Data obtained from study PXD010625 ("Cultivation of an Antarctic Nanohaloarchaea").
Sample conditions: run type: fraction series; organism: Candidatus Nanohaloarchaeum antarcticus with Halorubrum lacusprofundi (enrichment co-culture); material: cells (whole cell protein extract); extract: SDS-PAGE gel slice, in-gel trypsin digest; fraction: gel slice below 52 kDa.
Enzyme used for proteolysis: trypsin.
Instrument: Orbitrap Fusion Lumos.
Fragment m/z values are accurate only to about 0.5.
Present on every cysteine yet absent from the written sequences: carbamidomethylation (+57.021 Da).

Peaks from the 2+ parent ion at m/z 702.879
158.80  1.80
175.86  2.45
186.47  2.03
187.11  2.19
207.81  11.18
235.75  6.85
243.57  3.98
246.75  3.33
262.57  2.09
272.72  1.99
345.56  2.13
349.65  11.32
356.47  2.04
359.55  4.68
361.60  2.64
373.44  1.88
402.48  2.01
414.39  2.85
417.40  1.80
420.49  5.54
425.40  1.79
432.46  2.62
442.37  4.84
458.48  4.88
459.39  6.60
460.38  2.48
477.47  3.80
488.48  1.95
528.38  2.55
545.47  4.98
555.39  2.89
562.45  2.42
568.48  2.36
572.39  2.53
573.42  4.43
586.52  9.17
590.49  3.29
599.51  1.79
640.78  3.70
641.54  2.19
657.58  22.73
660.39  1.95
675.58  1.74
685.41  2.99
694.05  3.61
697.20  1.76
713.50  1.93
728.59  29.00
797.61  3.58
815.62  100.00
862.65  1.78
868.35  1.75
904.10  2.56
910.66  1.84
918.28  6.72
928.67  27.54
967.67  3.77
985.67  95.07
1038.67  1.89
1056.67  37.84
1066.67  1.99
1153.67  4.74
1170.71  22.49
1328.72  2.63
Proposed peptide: SFNAGLSAAQVLAR [0.90]
Modified residues: none | Chemical formula: C61H101N19O19 | Calculated monoisotopic mass: 1403.7521 Da | Intensity explained: 75% | Bond coverage: 10 of 13 | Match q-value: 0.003 | Precursor neutral mass: 1403.743 Da | Order not shown by the fragments: S1-F2, L12-R14
Annotated peaks: [(359.55, "y(3)"), (402.48, "b(4)-H2O"), (420.49, "b(4)"), (458.48, "y(4)"), (459.39, "b(5)-H2O"), (477.47, "b(5)"), (562.45, "a(6)"), (568.48, "y(5)-H2O"), (572.39, "b(6)-H2O"), (573.42, "b(6)-NH3"), (586.52, "y(5)"), (590.49, "b(6)"), (657.58, "y(6)"), (694.05, "precursor-H2O²⁺"), (728.59, "y(7)"), (797.61, "y(8)-H2O"), (815.62, "y(8)"), (928.67, "y(9)"), (967.67, "y(10)-H2O"), (985.67, "y(10)"), (1056.67, "y(11)"), (1170.71, "y(12)")]